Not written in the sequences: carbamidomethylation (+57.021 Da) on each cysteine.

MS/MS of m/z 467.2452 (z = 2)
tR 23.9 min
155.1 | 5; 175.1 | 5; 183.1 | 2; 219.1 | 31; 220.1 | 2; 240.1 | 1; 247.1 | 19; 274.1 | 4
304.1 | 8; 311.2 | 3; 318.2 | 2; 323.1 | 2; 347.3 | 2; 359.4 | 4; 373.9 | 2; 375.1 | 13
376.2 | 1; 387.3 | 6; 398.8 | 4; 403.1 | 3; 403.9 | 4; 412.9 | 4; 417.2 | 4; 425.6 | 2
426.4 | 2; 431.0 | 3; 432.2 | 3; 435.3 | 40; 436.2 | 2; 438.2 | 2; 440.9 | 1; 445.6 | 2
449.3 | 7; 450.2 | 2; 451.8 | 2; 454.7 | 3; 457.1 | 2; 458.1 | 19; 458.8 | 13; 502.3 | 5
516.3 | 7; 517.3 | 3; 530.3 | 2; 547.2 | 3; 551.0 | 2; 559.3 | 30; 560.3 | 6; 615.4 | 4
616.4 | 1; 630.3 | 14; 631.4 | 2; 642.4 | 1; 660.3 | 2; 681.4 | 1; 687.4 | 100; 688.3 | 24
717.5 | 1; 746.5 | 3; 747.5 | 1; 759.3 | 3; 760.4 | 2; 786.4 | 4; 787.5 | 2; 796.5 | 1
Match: M[Oxidation]VGAGDLVR [0.99]
Formula: C38H68N12O13S
Matched intensity: 66%
Measured neutral mass: 932.476 Da
Fragment assignments: 687.4: y_7; 219.1: a_2; 559.3: y_5; 688.3: y_7 13C; 247.1: b_2; 458.1: parent-H2O++; 630.3: y_6; 375.1: b_4; 304.1: b_3; 387.3: y_3; 560.3: y_5 13C; 175.1: y_1; 502.3: y_4; 786.4: y_8; 274.1: y_2; 759.3: b_8; 547.2: b_6; 432.2: b_5; 631.4: y_6 13C; 787.5: y_8 13C; 760.4: b_8 13C; 376.2: b_4 13C

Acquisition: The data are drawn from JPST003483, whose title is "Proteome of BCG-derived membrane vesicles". Biological source: Mycobacterium tuberculosis variant bovis BCG. Sample conditions: strain: BCG; material: membrane vesicles; extract: SDS-PAGE in-gel tryptic digest. The proteins underwent trypsin digestion. The measurements were made on LTQ Orbitrap Velos Pro. Fragment tolerance: 0.5 m/z.